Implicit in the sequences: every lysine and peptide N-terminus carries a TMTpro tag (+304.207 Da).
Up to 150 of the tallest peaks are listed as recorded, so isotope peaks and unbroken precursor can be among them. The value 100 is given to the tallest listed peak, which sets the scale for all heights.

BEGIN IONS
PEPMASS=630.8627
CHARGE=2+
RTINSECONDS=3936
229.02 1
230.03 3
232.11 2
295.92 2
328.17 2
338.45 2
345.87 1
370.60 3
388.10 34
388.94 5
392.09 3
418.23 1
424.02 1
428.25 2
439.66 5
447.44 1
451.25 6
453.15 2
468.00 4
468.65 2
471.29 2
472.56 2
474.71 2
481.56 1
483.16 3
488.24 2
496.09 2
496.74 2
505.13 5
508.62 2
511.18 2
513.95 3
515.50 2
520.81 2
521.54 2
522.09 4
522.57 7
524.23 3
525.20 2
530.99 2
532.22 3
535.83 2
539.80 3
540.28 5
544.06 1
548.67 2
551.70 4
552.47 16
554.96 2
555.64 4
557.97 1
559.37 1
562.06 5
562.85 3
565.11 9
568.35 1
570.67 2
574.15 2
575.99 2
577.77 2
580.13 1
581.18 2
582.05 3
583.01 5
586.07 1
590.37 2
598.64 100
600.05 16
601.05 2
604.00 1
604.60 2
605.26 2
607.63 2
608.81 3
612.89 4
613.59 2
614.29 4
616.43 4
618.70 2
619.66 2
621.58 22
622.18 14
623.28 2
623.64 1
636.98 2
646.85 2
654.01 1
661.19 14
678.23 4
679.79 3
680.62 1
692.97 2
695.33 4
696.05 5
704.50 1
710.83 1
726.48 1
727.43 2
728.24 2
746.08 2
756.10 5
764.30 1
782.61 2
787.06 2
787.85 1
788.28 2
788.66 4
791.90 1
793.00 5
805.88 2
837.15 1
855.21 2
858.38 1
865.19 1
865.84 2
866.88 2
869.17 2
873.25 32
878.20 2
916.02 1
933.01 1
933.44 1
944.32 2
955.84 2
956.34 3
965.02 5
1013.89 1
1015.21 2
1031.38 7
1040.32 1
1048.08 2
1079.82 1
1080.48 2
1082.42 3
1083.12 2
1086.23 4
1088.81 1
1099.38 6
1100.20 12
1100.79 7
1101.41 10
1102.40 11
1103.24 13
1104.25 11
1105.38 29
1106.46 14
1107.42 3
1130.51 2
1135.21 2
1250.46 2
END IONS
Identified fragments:
ion	m/z
y_4	388.10
y_6	600.05
y_8	756.10
b_1	392.09
b_2	505.13
b_3	562.06
b_4	661.19
b_6	873.25
b_7	944.32
y_6-18	582.05
b_6-18	855.21
precursor-18^2	621.58
y_4+i	388.94
y_6+i	601.05
Interpretation: SLGVPDAAAR (prob. 0.98)
Mods: only the fixed ones | Share of listed intensity explained: 22% | Cleavages seen: 6 of 9 | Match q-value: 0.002 | Order taken from the database: P5-D6, A8-R10

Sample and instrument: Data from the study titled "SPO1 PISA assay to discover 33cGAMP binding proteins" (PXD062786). The sample under study is from Bacillus phage SPO1. The protease here was trypsin. The peptide ions were fragmented by CID; the mass spectrometer was Orbitrap Eclipse. The fragment scans are low resolution (about ±0.5 m/z).